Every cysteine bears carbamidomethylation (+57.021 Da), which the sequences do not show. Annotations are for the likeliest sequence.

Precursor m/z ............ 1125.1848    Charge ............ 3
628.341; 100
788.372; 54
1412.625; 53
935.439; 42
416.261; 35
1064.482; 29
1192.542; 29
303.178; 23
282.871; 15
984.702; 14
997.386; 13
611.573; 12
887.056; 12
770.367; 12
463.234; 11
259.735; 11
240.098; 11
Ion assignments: 303.178 -> y2 +QR; 416.261 -> y3 +I; 628.341 -> y5 +PD; 788.372 -> y6 +C; 935.439 -> y7 +F; 1064.482 -> y8 +E; 1192.542 -> y9 +Q; 1412.625 -> y11 +GY
Top candidate: LSQDLETTEQLCSSLQQGYQEFCPDIQR
Posterior probability: 90%
PTMs: only the fixed ones
Precursor mass error: +2.6 ppm
Precursor neutral mass: 3372.533 Da

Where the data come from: The sample was prepared from Sparus aurata. Digestion protease: trypsin. These spectra were measured on Q Exactive.